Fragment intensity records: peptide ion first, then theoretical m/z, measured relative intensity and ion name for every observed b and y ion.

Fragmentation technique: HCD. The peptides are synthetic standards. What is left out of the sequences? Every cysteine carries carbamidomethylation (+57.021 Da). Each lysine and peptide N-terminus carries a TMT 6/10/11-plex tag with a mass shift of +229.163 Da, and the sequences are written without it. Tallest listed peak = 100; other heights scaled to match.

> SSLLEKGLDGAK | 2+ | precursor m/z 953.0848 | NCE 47
317.202 42% "b1"
404.234 100% "b2"
447.313 10% "y2"
504.334 67% "y3"
517.318 80% "b3"
573.866 3% "y7^2"
619.361 11% "y4"
630.402 39% "b4"
701.421 3% "b9^2"
732.445 6% "y5"
759.445 28% "b5"
789.467 14% "y6"
1116.703 6% "b6"
1173.724 7% "b7"
1401.835 4% "b9"

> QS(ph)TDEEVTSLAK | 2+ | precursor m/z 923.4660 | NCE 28
358.229 57% "b1"
376.276 100% "y1"
447.313 45% "y2"
525.227 12% "b2"
560.397 19% "y3"
647.429 29% "y4"
741.302 25% "b4"
748.477 40% "y5"
847.545 24% "y6"
870.344 11% "b5"
976.588 19% "y7"
999.387 15% "b6"
1098.455 10% "b7"
1105.630 33% "y8"
1220.657 15% "y9"
1321.705 26% "y10"
1488.703 5% "y11"

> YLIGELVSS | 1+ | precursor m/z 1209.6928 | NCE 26
393.234 11% "b1"
506.318 24% "b2"
619.402 43% "b3"
676.423 10% "b4"
805.466 52% "b5"
817.467 3% "y8"
918.550 74% "b6"
1017.618 100% "b7"
1104.650 39% "b8"

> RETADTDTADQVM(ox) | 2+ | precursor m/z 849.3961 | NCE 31
166.053 21% "y1"
265.122 22% "y2"
386.271 2% "b1"
393.180 5% "y3"
508.207 3% "y4"
509.754 24% "b7^2"
515.314 1% "b2"
560.278 4% "b8^2"
595.796 6% "b9^2"
653.310 100% "b10^2"
680.292 3% "y6"
687.399 2% "b4"
717.339 98% "b11^2"
766.873 44% "b12^2"
802.426 19% "b5"
896.367 2% "y8"
903.473 1% "b6"
1018.500 9% "b7"
1119.548 2% "b8"
1190.585 4% "b9"
1305.612 7% "b10"
1433.671 4% "b11"
1532.739 1% "b12"

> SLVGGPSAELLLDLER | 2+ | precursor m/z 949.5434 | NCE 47
175.119 67% "y1"
304.162 8% "y2"
317.202 100% "b1"
417.246 63% "y3"
430.286 59% "b2"
529.355 28% "b3"
532.273 6% "y4"
586.376 20% "b4"
643.398 30% "b5"
645.357 4% "y5"
758.441 3% "y6"
827.482 10% "b7"
871.525 7% "y7"
898.520 8% "b8"
1000.567 3% "y8"
1027.562 16% "b9"
1071.604 2% "y9"
1140.646 3% "b10"
1255.689 2% "y11"
1312.711 2% "y12"
1369.732 4% "y13"
1468.801 1% "y14"

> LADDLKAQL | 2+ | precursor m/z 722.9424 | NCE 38
260.160 2% "y2"
343.254 69% "b1"
414.291 28% "b2"
529.318 73% "b3"
557.847 59% "b6^2"
593.366 47% "b7^2"
644.345 100% "b4"
657.395 64% "b8^2"
688.456 26% "y4"
757.429 19% "b5"
801.540 46% "y5"
916.567 28% "y6"
1031.593 17% "y7"
1102.631 29% "y8"
1114.687 3% "b6"
1185.724 1% "b7"

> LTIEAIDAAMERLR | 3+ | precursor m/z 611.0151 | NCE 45
175.119 49% "y1"
222.656 20% "y3^2"
287.177 8% "y4^2"
288.203 16% "y2"
343.254 35% "b1"
352.697 5% "y5^2"
388.216 8% "y6^2"
423.734 71% "y7^2"
444.302 81% "b2"
481.248 4% "y8^2"
537.790 2% "y9^2"
557.386 51% "b3"
573.308 8% "y10^2"
637.830 3% "y11^2"
686.429 100% "b4"
694.371 3% "y12^2"
704.387 6% "y5"
744.896 4% "y13^2"
757.466 46% "b5"
772.421 1% "b12^2"
775.424 5% "y6"
828.963 1% "b13^2"
846.461 14% "y7"
870.550 3% "b6"
961.488 6% "y8"
985.577 10% "b7"
1056.614 1% "b8"
1074.572 1% "y9"
1127.651 1% "b9"
1145.609 2% "y10"
1274.652 2% "y11"

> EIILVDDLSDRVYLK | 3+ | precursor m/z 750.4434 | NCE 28
359.213 11% "b1"
376.276 12% "y1"
454.300 61% "y5^2"
472.297 9% "b2"
489.360 6% "y2"
555.329 1% "y7^2"
585.381 7% "b3"
611.871 100% "y8^2"
652.423 6% "y3"
669.385 64% "y9^2"
698.465 5% "b4"
726.898 4% "y10^2"
776.433 6% "y11^2"
797.533 4% "b5"
799.454 2% "b12^2"
832.975 5% "y12^2"
880.985 2% "b13^2"
889.517 6% "y13^2"
912.560 12% "b6"
937.527 3% "b14^2"
946.059 6% "y14^2"
1027.587 16% "b7"

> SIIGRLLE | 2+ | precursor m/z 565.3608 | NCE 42
148.060 19% "y1"
261.145 25% "y2"
317.202 40% "b1"
378.750 100% "b5^2"
430.286 80% "b2"
435.292 20% "b6^2"
491.834 12% "b7^2"
530.330 5% "y4"
543.370 68% "b3"
587.351 22% "y5"
600.392 29% "b4"
700.435 24% "y6"
813.519 20% "y7"

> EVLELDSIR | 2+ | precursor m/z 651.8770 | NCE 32
175.119 42% "y1"
288.203 3% "y2"
359.213 31% "b1"
375.235 100% "y3"
458.281 25% "b2"
571.365 20% "b3"
603.346 20% "y5"
700.408 49% "b4"
732.389 9% "y6"
813.492 17% "b5"
845.473 20% "y7"
928.519 86% "b6"
944.541 28% "y8"
1015.551 33% "b7"
1128.635 8% "b8"

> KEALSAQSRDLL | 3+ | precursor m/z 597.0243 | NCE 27
132.102 15% "y1"
245.186 9% "y2"
294.218 22% "b1^2"
358.739 100% "b2^2"
394.258 78% "b3^2"
450.800 76% "b4^2"
494.316 42% "b5^2"
529.834 45% "b6^2"
593.863 49% "b7^2"
603.346 13% "y5"
637.379 16% "b8^2"
731.405 15% "y6"
802.442 16% "y7"
889.474 29% "y8"
1002.558 15% "y9"
1073.595 20% "y10"
1202.638 5% "y11"